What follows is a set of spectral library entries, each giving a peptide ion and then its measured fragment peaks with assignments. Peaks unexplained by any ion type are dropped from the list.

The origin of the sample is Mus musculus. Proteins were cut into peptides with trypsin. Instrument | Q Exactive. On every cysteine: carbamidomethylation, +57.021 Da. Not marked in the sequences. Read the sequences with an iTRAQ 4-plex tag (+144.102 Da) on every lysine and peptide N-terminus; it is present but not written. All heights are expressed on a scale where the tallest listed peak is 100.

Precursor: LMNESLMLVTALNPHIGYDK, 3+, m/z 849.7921
(104.053 | 15) "immonium M"
(110.071 | 18) "immonium H"
(145.109 | 23) "tag ion"
(183.113 | 9) "internal-SL-H2O"
(201.124 | 8) "internal-SL"
(207.124 | 15) "internal-PH-CO"
(223.155 | 13) "internal-HI-CO"
(235.119 | 49) "internal-PH"
(251.150 | 9) "internal-HI"
(258.193 | 16) "b1"
(291.215 | 90) "y1"
(348.203 | 8) "internal-PHI"
(406.242 | 18) "y2"
(438.739 | 15) "y6(2+)"
(487.265 | 11) "y7(2+)"
(503.278 | 18) "b3"
(569.306 | 14) "y3"
(626.328 | 100) "y4"
(632.320 | 32) "b4"
(683.316 | 12) "internal-PHIGYD"
(701.342 | 32) "b5-H2O"
(719.353 | 46) "b5"
(739.412 | 70) "y5"
(804.443 | 9) "a6"
(814.427 | 50) "b6-H2O"
(832.437 | 88) "b6"
(876.471 | 26) "y6"
(963.477 | 87) "b7"
(973.523 | 51) "y7"
(1076.562 | 33) "b8"
Match confidence: firm

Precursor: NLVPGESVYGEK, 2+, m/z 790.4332
(145.109 | 28) "tag ion"
(155.082 | 4) "internal-PG"
(231.157 | 7) "a1"
(259.152 | 69) "b1"
(284.124 | 18) "internal-PGE"
(291.215 | 53) "y1"
(344.241 | 26) "a2"
(371.156 | 12) "internal-PGES"
(372.236 | 100) "b2"
(402.246 | 5) "y2-H2O"
(420.257 | 14) "y2"
(443.310 | 23) "a3"
(470.224 | 3) "internal-PGESV"
(471.305 | 36) "b3"
(477.279 | 44) "y3"
(622.330 | 4) "y4-H2O"
(640.343 | 50) "y4"
(739.411 | 11) "y5"
(826.444 | 16) "y6"
(955.485 | 4) "y7"
(1012.507 | 11) "y8"
(1091.547 | 8) "y9-H2O"
(1109.559 | 85) "y9"
(1208.627 | 4) "y10"
Match confidence: firm

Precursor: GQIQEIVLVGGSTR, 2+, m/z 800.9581
(145.109 | 8) "tag ion"
(158.092 | 6) "y1-NH3"
(174.135 | 11) "a1"
(175.119 | 21) "y1"
(202.130 | 22) "b1"
(213.160 | 7) "internal-IV"
(258.108 | 7) "internal-QE"
(259.140 | 6) "y2-NH3"
(302.194 | 30) "a2"
(330.189 | 100) "b2"
(342.202 | 6) "internal-EIV"
(371.192 | 13) "internal-IQE"
(415.279 | 26) "a3"
(420.220 | 6) "y4"
(443.274 | 43) "b3"
(460.215 | 11) "y5-NH3"
(470.261 | 7) "internal-QEIV"
(477.242 | 26) "y5"
(559.284 | 7) "y6-NH3"
(571.333 | 30) "b4"
(576.310 | 18) "y6"
(672.376 | 10) "a5"
(683.349 | 6) "b5-NH3"
(689.395 | 26) "y7"
(700.375 | 46) "b5"
(788.463 | 33) "y8"
(813.460 | 22) "b6"
(901.547 | 35) "y9"
(912.528 | 13) "b7"
(1030.591 | 33) "y10"
(1140.638 | 8) "y11-H2O"
(1141.625 | 14) "y11-NH3"
(1158.648 | 48) "y11"
(1271.732 | 20) "y12"
(1399.791 | 7) "y13"
Match confidence: firm

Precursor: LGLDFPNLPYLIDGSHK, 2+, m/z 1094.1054
(110.071 | 4) "immonium H"
(145.109 | 18) "tag ion"
(212.103 | 12) "internal-PN"
(230.198 | 6) "a1"
(233.128 | 5) "internal-PY-CO"
(258.193 | 9) "b1"
(261.123 | 9) "internal-PY"
(286.139 | 2) "internal-GLD"
(291.214 | 32) "y1"
(315.214 | 8) "b2"
(325.186 | 6) "internal-PNL"
(374.207 | 7) "internal-LPY"
(400.304 | 23) "a3"
(428.273 | 21) "y2"
(428.299 | 16) "b3"
(515.306 | 7) "y3"
(543.326 | 100) "b4"
(554.315 | 5) "y4-H2O"
(572.327 | 41) "y4"
(602.319 | 2) "internal-PYLID"
(662.400 | 13) "a5"
(669.343 | 3) "y5-H2O"
(687.355 | 15) "y5"
(690.394 | 15) "b5"
(800.440 | 8) "y6"
(901.500 | 6) "b7"
(913.525 | 5) "y7"
(1014.576 | 4) "b8"
(1156.626 | 3) "y9-NH3"
(1173.641 | 9) "y9"
(1174.640 | 13) "y9 isotope"
Match confidence: firm